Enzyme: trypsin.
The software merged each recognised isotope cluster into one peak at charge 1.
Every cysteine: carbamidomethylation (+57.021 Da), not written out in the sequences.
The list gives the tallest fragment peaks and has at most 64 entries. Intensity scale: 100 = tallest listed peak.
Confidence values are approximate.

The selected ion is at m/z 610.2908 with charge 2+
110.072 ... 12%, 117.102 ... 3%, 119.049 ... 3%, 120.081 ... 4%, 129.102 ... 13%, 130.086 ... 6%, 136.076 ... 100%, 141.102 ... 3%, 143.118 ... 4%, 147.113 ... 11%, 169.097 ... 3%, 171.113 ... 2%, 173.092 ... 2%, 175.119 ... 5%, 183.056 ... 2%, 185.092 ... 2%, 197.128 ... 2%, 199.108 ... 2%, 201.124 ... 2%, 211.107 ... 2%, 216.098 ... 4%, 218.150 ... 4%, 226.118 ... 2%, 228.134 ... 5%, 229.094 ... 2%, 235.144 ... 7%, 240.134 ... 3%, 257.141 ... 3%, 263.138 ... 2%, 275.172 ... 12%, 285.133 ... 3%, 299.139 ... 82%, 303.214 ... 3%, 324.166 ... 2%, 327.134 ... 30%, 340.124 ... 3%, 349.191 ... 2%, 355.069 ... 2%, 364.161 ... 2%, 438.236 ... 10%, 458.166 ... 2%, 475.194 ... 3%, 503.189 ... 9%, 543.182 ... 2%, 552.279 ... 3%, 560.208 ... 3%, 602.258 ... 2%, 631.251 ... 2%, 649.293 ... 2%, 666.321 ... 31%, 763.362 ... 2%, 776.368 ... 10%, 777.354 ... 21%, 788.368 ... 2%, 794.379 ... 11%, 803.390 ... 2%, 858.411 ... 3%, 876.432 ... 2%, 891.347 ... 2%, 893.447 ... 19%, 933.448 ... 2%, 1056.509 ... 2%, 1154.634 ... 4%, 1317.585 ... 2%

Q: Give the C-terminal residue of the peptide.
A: K = lysine.

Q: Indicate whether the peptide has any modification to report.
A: No.

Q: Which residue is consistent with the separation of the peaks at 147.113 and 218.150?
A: The distance between the peaks is 71.037, which fits the residue mass of alanine (A), 71.037.

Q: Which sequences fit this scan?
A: YYVQGGNYGAK
P(correct): 99%

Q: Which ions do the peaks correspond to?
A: 129.102: y1-H2O; 130.086: y1-NH3; 136.076: imm(Y); 147.113: y1; 201.124: y2-NH3; 218.150: y2; 228.134: int(VQ); 229.094: int(GGN); 235.144: int(YV-CO); 263.138: int(YV); 275.172: y3; 299.139: a2; 327.134: b2; 438.236: y4; 552.279: y5; 649.293: y7-NH3; 666.321: y7; 777.354: y8-NH3; 794.379: y8; 893.447: y9; 1056.509: y10

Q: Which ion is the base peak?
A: mz=136.076; ion=imm(Y); description=the immonium ion of tyrosine